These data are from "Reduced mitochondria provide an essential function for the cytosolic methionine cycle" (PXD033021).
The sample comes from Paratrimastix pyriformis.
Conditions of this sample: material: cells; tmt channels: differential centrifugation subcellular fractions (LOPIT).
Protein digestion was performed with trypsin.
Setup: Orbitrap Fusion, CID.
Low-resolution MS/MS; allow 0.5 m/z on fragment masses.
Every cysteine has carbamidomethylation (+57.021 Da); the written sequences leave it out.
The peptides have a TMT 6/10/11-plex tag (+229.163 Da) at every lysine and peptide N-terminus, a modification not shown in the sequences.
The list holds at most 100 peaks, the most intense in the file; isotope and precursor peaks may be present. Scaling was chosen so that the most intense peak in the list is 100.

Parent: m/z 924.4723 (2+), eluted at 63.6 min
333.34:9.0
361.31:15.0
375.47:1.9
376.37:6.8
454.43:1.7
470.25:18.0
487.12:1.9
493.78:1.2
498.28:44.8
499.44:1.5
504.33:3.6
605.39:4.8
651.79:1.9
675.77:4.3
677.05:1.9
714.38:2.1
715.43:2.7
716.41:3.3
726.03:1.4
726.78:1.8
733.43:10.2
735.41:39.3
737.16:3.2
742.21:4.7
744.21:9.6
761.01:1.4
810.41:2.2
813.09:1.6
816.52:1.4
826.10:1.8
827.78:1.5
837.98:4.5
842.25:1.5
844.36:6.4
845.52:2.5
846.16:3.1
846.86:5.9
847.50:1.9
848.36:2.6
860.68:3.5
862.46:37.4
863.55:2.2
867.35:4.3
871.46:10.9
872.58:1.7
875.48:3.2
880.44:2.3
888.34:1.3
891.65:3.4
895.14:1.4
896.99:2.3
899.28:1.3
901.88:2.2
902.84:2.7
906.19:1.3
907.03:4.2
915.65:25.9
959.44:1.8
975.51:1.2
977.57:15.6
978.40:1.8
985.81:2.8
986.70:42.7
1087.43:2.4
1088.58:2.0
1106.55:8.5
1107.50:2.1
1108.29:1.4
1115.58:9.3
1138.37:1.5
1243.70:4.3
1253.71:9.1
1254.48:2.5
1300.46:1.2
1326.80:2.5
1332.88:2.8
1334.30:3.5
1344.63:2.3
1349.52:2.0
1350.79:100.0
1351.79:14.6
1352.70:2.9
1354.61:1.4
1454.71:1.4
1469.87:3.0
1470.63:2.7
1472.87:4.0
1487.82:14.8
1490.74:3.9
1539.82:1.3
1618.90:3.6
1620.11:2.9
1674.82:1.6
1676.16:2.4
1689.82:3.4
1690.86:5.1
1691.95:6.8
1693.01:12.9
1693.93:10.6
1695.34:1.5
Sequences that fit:
1. MHPFEDEQTQK (99%)
Monoisotopic mass: 1846.9289 Da
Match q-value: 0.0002
Organism: Paratrimastix pyriformis
Measured neutral mass: 1846.930 Da
Fragment matches: a1 = 333.34; b1 = 361.31; y1 = 376.37; a2 = 470.25; b2 = 498.28; b2 iso1 = 499.44; y2 = 504.33; y3 = 605.39; a4 = 714.38; y4-H2O = 715.43; y4-NH3 = 716.41; y4 = 733.43; y10-H2O^2 = 735.41; y10^2 = 744.21; y5 = 862.46; y5 iso1 = 863.55; b5 = 871.46; b5 iso1 = 872.58; parent-H2O^2 = 915.65; y6 = 977.57; y6 iso1 = 978.40; b6 = 986.70; y7 = 1106.55; y7 iso1 = 1107.50; b7 = 1115.58; b8 = 1243.70; y8 = 1253.71; b9-H2O = 1326.80; y9-H2O = 1332.88; b9 = 1344.63; y9 = 1350.79; y9 iso1 = 1351.79; y10-H2O = 1469.87; b10 = 1472.87; y10 = 1487.82